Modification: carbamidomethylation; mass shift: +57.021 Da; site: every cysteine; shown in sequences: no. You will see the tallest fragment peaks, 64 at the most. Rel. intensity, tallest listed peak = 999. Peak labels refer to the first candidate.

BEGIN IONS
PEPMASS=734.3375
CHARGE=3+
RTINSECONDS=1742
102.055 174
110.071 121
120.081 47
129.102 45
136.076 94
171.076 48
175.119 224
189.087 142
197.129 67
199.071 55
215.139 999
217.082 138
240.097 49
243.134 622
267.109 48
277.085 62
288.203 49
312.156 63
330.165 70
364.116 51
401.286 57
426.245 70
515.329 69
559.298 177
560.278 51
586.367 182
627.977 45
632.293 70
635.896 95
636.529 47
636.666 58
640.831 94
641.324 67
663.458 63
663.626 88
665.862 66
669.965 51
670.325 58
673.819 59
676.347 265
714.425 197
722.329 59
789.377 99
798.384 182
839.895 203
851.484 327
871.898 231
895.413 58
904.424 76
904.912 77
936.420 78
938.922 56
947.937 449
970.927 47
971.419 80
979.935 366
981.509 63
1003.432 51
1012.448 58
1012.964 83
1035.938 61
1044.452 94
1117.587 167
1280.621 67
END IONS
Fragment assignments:
  102.055 imm(E)
  110.071 imm(H)
  136.076 imm(Y)
  175.119 y1
  189.087 ES-CO internal
  199.071 ES-H2O internal
  215.139 a2
  217.082 ES internal
  243.134 b2
  267.109 HE internal
  277.085 EM[Oxidation] internal
  288.203 y2
  312.156 b3-H2O
  330.165 b3
  364.116 SEM[Oxidation] internal
  401.286 y3
  426.245 y7^2+
  515.329 y4
  559.298 y9^2+
  586.367 y5
  640.831 y10^2+
  676.347 y11^2+
  714.425 y6
  789.377 y13-H2O^2+
  798.384 y13^2+
  839.895 y14-CH4SO^2+
  851.484 y7
  871.898 y14^2+
  904.424 y15-CH4SO^2+
  936.420 y15^2+
  947.937 y16-CH4SO^2+
  970.927 y16-H2O^2+
  971.419 y16-NH3^2+
  979.935 y16^2+
  1035.938 y17-NH3^2+
  1044.452 y17^2+
  1117.587 y9
Proposed peptide: LESEM[Oxidation]EDAYHEHQANLLR (confident, 99%)
Elemental formula: C92H141N27O34S; Backbone bonds with an ion: 15 of 17; Protein's organism: Mus musculus; Residues the ladder does not order: E6-D7, H10-E11

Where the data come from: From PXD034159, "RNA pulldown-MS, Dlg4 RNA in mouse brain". Sample from Mus musculus. The sample: material: brain lysate; extract: RNA pulldown eluate (biotin elution). Cleavage enzyme: trypsin. Spectra from Q Exactive HF.